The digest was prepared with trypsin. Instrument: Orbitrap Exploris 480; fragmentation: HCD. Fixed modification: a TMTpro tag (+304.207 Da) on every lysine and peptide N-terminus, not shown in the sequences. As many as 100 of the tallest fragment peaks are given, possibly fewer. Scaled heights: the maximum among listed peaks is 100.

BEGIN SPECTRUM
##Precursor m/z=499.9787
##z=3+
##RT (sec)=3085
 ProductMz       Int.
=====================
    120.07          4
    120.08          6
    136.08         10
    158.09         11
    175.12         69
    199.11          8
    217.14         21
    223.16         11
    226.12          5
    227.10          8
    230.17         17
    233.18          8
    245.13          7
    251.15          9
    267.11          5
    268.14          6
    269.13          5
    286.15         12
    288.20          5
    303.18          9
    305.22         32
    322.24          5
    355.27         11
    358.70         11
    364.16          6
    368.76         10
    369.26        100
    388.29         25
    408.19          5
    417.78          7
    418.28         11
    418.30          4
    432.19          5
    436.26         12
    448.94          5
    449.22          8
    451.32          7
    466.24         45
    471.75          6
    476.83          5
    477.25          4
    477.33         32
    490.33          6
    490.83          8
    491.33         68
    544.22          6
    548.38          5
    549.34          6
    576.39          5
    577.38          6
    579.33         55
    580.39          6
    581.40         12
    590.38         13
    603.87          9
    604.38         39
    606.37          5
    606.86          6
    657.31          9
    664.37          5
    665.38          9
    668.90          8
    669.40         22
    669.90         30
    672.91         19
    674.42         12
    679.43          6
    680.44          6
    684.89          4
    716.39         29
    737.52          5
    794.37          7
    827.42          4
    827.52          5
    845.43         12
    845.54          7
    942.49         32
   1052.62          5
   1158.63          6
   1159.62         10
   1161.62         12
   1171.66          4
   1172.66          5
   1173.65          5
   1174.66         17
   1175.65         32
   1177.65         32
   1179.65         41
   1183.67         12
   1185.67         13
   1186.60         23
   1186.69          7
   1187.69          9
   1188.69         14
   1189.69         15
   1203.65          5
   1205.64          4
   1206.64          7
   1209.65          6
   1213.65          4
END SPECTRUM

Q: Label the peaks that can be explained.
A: y1 at 175.12 | y2 at 303.18 | b1 at 737.52 | b1 2+ at 369.26 | b3 2+ at 491.33 | y1-NH3 at 158.09 | y2-NH3 at 286.15 | imm F at 120.08 | intact tag at 305.22

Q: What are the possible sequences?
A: {"KPFDVQR": 0.85, "KPFASPSR": 0.05}
Another sequence also explains some of the peaks.

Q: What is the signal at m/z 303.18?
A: m/z 303.18 corresponds to y2, i.e. the last 2 residues (QR), charge 1+.

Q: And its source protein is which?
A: Nuclear receptor subfamily 2 group C member 2 (Nr2c2, P49117), residues 192 to 198.

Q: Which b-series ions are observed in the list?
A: b1 and b3.

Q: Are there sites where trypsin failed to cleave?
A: Zero.